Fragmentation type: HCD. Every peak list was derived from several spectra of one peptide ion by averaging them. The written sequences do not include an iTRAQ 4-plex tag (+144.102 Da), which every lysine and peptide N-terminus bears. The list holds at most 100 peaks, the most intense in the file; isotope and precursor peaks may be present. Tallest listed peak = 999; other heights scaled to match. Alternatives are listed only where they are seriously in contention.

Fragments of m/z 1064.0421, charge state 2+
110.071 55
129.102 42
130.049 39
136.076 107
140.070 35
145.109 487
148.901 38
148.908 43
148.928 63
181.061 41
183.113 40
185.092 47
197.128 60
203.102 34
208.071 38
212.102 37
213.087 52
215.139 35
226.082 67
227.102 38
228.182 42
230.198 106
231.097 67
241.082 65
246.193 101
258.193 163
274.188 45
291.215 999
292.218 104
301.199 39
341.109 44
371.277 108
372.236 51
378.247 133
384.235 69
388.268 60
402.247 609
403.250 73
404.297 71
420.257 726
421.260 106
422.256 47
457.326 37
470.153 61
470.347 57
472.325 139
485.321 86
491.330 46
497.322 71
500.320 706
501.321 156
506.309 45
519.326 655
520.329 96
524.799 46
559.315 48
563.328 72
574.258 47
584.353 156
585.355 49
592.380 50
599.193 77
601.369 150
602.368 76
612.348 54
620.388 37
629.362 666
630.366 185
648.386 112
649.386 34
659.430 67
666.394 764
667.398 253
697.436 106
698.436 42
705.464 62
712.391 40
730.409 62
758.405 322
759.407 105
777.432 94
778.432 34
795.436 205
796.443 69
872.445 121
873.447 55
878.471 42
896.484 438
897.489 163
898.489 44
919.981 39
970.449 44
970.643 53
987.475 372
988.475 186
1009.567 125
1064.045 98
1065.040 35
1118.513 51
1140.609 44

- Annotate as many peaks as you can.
  y1	291.215
y2	420.257
y3	519.326
y4	666.394
y5	795.436
y6	896.484
y7	1009.567
y8	1140.609
b1	258.193
b2	371.277
b3	500.320
b4	629.362
b5	758.405
b6	872.445
b7	987.475
b8	1118.513
y1-NH3	274.188
y2-H2O	402.247
y3-H2O	501.321
y4-H2O	648.386
y5-H2O	777.432
y6-H2O	878.471
b7-NH3	970.449
a1	230.198
a3	472.325
a4	601.369
a5	730.409
p^2	1064.045
int. IT-H2O	197.128
int. TE-CO	203.102
int. TE-H2O	213.087
int. IT	215.139
int. TE	231.097
cleaved tag	145.109
y1 isotope	292.218
y2-H2O isotope	403.250
y2 isotope	421.260
y2 2nd isotope	422.256
y3 isotope	520.329
a4 isotope	602.368
b4 isotope	630.366
y4-H2O isotope	649.386
y4 isotope	667.398
b5 isotope	759.407
y5-H2O isotope	778.432
y5 isotope	796.443
b6 isotope	873.447
y6 isotope	897.489
y6 2nd isotope	898.489
b7 isotope	988.475

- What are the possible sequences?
  IIEEENDMITEFVEK (confidence 0.99)

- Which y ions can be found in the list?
  y1, y2, y3, y4, y5, y6, y7 and y8.

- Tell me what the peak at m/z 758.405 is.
  Identity of m/z 758.405: b5 - the first 5 residues (IIEEE), charge 1+.

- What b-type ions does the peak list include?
  b1, b2, b3, b4, b5, b6, b7 and b8.